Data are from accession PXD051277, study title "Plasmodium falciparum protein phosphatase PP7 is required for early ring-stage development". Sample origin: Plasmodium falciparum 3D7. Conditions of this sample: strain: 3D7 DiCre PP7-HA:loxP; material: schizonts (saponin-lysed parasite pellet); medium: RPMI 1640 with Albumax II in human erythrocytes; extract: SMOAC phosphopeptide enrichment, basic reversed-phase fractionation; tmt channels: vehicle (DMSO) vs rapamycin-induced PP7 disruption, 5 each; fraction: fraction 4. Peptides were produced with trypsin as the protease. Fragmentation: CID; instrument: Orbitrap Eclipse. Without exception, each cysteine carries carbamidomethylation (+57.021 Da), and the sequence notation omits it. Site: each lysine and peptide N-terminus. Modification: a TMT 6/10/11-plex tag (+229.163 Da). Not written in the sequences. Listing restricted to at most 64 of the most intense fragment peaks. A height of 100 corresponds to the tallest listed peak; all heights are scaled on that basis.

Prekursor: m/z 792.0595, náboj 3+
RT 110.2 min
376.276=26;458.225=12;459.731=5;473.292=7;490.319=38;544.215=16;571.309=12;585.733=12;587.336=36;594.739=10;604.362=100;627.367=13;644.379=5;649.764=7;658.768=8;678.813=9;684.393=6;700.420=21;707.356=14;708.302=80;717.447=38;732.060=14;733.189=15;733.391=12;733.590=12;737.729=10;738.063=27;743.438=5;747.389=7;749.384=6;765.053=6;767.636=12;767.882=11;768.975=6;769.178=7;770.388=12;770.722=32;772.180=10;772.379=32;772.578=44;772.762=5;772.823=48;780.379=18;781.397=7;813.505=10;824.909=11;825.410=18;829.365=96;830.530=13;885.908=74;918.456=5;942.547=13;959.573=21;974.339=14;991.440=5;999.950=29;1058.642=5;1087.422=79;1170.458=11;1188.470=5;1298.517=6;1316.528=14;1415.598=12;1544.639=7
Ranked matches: {"EM[Oxidation]S[Phospho]DDAITQVELLNNK": 0.99}
Chemical formula: C91[13C]8H167N22[15N]2O38PS | Calculated monoisotopic mass: 2373.1541 Da | Error: +1.1 ppm | Matched intensity: 41% | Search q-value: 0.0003 | Protein: Zinc finger protein, putative (PF3D7_1458600, Q8IKP5) | Residues: 878-893 | Species: Plasmodium falciparum | Order not fixed by the main ion series: E1-A6
Ions assigned: 376.276 y_1, 490.319 y_2, 604.362 y_3, 717.447 y_4, 830.530 y_5, 959.573 y_6, 1058.642 y_7, 644.379 y_9++, 974.339 b_6, 1087.422 b_7, 1188.470 b_8, 1316.528 b_9, 1415.598 b_10, 1544.639 b_11, 473.292 y_2-NH3, 587.336 y_3-NH3, 700.420 y_4-NH3, 813.505 y_5-NH3, 942.547 y_6-NH3, 1170.458 b_8-H2O, 1298.517 b_9-H2O, 770.722 precursor-CH4SO+++, 458.225 int TQVE